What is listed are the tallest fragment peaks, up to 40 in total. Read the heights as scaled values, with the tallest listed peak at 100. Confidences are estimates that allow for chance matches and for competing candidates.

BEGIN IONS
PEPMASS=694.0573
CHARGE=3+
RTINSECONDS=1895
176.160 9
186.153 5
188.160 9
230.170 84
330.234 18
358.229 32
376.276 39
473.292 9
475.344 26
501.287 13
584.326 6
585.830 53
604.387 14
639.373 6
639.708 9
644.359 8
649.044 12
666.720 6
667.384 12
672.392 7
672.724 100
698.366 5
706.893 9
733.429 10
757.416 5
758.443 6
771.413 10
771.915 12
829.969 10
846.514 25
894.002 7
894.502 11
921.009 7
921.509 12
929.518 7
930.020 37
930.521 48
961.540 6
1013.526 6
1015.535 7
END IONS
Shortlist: {"[+229.1629]-QE[+14.0157]M[+15.9949]NK[+229.1629]DLEEVK[+229.1629]": "90%"}
PTMs: a TMT 6/10/11-plex tag on the N-terminus, methylation on E2, oxidation on M3, a TMT 6/10/11-plex tag on K5 and a TMT 6/10/11-plex tag on K11
Calculated monoisotopic mass: 2079.1490 Da
Matched intensity: 54%
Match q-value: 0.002
Protein: Apolipoprotein A-I (Apoa1, Q00623)
Measured neutral mass: 2079.150 Da
Order taken from the database: M3-K5
Interpreted peaks: 230.170 -> cleaved tag; 330.234 -> a1; 358.229 -> b1; 376.276 -> y1; 473.292 -> a2; 475.344 -> y2; 501.287 -> b2; 584.326 -> b3-CH4SO; 604.387 -> y3; 672.724 -> p-CH4SO(3+); 698.366 -> b4-CH4SO; 733.429 -> y4; 846.514 -> y5; 961.540 -> y6

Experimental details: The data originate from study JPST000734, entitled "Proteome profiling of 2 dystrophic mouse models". Taxonomy: Mus musculus. The sample: strain: C57BL/6 background; material: tibialis anterior muscle; health: mixed: healthy and Duchenne muscular dystrophy models; multiplexed genotypes: wild type, mdx, mdx52 (3 mice each); fraction: IEF fraction 72. Digest: trypsin. MS2 spectra: HCD, acquired on Q Exactive.